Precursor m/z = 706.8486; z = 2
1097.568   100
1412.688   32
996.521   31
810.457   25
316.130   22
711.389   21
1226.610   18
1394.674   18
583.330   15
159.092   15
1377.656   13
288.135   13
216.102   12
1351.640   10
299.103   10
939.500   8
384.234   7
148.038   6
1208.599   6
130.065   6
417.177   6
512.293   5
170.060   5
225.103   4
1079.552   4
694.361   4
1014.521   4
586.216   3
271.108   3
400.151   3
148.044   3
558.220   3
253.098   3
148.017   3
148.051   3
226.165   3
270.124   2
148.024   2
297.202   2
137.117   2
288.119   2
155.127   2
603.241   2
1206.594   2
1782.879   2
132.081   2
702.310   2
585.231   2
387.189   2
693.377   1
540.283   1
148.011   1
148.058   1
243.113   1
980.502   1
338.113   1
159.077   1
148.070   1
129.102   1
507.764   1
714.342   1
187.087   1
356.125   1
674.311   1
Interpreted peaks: 137.117 y1-H2O; 155.127 y1; 159.077 int. TG; 159.092 imm W; 226.165 y2; 288.119 int. ETG; 288.135 a2; 297.202 y3; 316.130 b2; 384.234 y4; 387.189 int. TGEV; 417.177 b3; 512.293 y5; 540.283 y11-H2O 2+; 583.330 y6; 585.231 b5-H2O; 603.241 b5; 674.311 a6; 693.377 y7-H2O; 694.361 y7-NH3; 702.310 b6; 711.389 y7; 810.457 y8; 939.500 y9; 996.521 y10; 1079.552 y11-H2O; 1097.568 y11; 1208.599 y12-H2O; 1226.610 y12; 1412.688 parent
Proposed sequence: WETGEVQAQSAAK[+8.0142]
Probability correct: 99%
Close rivals: none
Modified residues: a heavy SILAC label on K13 | Precursor error: +0.2 ppm | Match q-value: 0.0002 | Taxon: Homo sapiens | Measured neutral mass: 1411.683 Da | Residues whose order the peaks leave open: none

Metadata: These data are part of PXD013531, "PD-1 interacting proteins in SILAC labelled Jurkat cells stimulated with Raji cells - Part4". Derived from Homo sapiens. Conditions of this sample: strain: Jurkat T cells with heavy-labelled Raji B cells; material: PD-1-OST affinity-purified complexes from cell lysate; extract: Strep-Tactin affinity purification. Digestion enzyme: trypsin. Instrument = Orbitrap Fusion Lumos. Charge deconvolution was applied to those fragments whose charge was readable.